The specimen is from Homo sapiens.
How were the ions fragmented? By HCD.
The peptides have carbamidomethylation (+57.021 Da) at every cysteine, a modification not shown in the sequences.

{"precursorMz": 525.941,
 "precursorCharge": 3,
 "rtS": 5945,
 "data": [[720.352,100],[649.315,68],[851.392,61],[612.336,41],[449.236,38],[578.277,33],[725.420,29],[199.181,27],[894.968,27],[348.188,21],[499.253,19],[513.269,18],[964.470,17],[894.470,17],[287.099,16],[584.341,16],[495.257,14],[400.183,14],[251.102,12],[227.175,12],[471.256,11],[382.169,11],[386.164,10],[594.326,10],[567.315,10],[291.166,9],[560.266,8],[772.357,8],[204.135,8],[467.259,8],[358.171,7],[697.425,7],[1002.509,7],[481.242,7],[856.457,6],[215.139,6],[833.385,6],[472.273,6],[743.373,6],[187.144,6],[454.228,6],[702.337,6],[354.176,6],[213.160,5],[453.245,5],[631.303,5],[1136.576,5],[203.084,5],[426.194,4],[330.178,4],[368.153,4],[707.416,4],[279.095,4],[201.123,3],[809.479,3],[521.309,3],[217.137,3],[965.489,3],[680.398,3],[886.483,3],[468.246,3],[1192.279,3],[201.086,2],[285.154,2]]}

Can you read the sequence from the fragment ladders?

The precursor ion (m/z 525.941, charge 3+) has a neutral mass of 1574.801 Da.

y series, read from the C-terminus, beginning at water plus a proton (19.018):
y2 204.135: +185.117 = tentatively G + K, order unknown
y3 291.166: +87.031 = S
y4 348.188: +57.022 = G
y5 449.236: +101.048 = T
y6 578.277: +129.041 = E
y7 649.315: +71.038 = A
y8 720.352: +71.037 = A
y9 851.392: +131.040 = M
y10 964.470: +113.078 = L/I
Delta (MH+ - last y): 611.34 = a stretch of undetermined residues

b ladder from the N-terminus, baseline proton = 1.007:
b2 227.175: +226.168 = tentatively L/I + L/I
b? 513.269: +286.094 = a stretch of undetermined residues
b? 612.336: +99.067 = V
b? 725.420: +113.084 = L/I
b? 856.457: +131.037 = M

That gives <226.168><286.094>VLMAAETGS<185.117>; these steps do not settle the rest. L = Leu or Ile.

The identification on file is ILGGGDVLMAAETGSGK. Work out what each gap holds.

226.168 = IL (calculated 226.168)
286.094 = GGGD (calculated 286.091)
185.117 = GK (calculated 185.116)
Peptide mass: 1574.797 Da (calculated).

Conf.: 99%
Matched peaks: [(199.181, "a2"), (201.086, "internal AE"), (203.084, "internal MA"), (204.135, "y2"), (213.160, "internal VL"), (227.175, "b2"), (285.154, "internal LGGG"), (287.099, "internal GGGD"), (291.166, "y3"), (330.178, "y4-H2O"), (348.188, "y4"), (449.236, "y5"), (495.257, "b6-H2O"), (513.269, "b6"), (560.266, "y6-H2O"), (578.277, "y6"), (584.341, "a7"), (594.326, "b7-H2O"), (612.336, "b7"), (631.303, "y7-H2O"), (649.315, "y7"), (697.425, "a8"), (702.337, "y8-H2O"), (720.352, "y8"), (725.420, "b8"), (833.385, "y9-H2O"), (851.392, "y9"), (856.457, "b9"), (964.470, "y10")]